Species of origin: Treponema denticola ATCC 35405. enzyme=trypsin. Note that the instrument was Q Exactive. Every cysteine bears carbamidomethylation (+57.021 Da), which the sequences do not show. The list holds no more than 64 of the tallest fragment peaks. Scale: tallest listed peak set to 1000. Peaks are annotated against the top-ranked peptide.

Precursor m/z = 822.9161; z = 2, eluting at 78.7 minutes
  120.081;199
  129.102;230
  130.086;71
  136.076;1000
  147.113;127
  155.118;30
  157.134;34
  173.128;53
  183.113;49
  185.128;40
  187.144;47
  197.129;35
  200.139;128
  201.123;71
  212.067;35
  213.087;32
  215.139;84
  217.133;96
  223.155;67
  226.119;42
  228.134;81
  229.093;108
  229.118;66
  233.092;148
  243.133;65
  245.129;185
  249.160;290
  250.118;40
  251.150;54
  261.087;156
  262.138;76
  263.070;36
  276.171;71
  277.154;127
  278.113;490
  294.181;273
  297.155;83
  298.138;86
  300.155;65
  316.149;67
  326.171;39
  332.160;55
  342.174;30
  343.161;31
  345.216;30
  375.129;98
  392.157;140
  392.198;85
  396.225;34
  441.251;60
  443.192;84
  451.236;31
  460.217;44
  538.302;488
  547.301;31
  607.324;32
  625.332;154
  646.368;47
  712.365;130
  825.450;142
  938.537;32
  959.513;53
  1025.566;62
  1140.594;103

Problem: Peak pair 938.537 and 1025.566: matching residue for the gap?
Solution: Taking the difference yields 87.029, in agreement with serine (S), residue mass 87.032.

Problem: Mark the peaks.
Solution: y(1) (147.113), y(2) (294.181), y(3) (441.251), y(4) (538.302), y(5) (625.332), y(6) (712.365), y(7) (825.450), y(8) (938.537), y(9) (1025.566), y(10) (1140.594), b(2) (278.113), b(3) (392.157), y(1)-H2O (129.102), y(1)-NH3 (130.086), y(2)-H2O (276.171), y(2)-NH3 (277.154), y(5)-H2O (607.324), b(2)-NH3 (261.087), b(3)-NH3 (375.129), a(2) (250.118), int SI-CO (173.128), int SI-H2O (183.113), int NI-CO (200.139), int SI (201.123), int PF-CO (217.133), int NI (228.134), int NN (229.093), int ID (229.118), int PF (245.129), int IDS-H2O (298.138), int IDS (316.149), int SPF (332.160), int NNI (342.174), int NID (343.161), int PFF (392.198), F immonium (120.081), Y immonium (136.076)

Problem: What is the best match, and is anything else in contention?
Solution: YNNIDSILSSPFFK, probability 99%

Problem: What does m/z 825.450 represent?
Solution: m/z 825.450 is due to y(7), that is, the last 7 residues (LSSPFFK), charge 1+.